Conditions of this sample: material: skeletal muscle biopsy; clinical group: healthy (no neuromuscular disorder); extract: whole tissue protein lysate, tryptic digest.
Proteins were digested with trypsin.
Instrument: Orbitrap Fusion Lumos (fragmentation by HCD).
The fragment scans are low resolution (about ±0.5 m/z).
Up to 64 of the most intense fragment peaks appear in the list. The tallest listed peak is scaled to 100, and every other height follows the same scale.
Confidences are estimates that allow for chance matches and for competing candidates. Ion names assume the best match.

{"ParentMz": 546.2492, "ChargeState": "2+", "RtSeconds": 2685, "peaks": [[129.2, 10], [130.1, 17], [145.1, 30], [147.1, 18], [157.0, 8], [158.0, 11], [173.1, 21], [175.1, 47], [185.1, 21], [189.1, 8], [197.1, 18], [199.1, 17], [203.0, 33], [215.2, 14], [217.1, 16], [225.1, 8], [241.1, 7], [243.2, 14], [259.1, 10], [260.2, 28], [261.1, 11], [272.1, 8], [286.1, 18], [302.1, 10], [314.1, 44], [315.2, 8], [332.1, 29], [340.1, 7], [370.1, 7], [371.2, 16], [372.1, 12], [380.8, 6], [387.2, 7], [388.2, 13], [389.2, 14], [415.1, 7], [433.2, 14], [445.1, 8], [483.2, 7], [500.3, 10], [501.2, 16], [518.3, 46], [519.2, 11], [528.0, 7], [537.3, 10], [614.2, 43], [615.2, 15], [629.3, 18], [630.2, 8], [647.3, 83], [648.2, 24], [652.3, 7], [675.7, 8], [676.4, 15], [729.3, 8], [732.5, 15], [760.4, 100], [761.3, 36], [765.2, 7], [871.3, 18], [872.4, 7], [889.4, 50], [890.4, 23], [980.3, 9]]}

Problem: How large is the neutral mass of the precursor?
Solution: First m/z − 1.00728, then × 2: 1090.484 Da.

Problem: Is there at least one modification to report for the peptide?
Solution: None.

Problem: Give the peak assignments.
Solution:
* 147.1 = y1 +K
* 261.1 = y2 +N
* 389.2 = y3 +Q
* 518.3 = y4 +E
* 647.3 = y5 +E
* 760.4 = y6 +I
* 380.8 = y6++
* 889.4 = y7 +E
* 203.0 = b2 +AM
* 332.1 = b3 +E
* 243.2 = y2-H2O
* 371.2 = y3-H2O
* 500.3 = y4-H2O
* 501.2 = y4-NH3
* 629.3 = y5-H2O
* 871.3 = y7-H2O
* 185.1 = b2-H2O
* 314.1 = b3-H2O
* 175.1 = a2
* 445.1 = b4 or y7++
* 537.3 = precursor-H2O++
* 519.2 = y4 isotope
* 648.2 = y5 isotope
* 761.3 = y6 isotope
* 890.4 = y7 isotope

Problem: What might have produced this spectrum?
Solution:
1. AMEIEEQNK (high, 90%)

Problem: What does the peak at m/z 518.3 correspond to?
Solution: The ion y4 gives the peak at m/z 518.3; it corresponds to the last 4 residues (EQNK), charge 1+.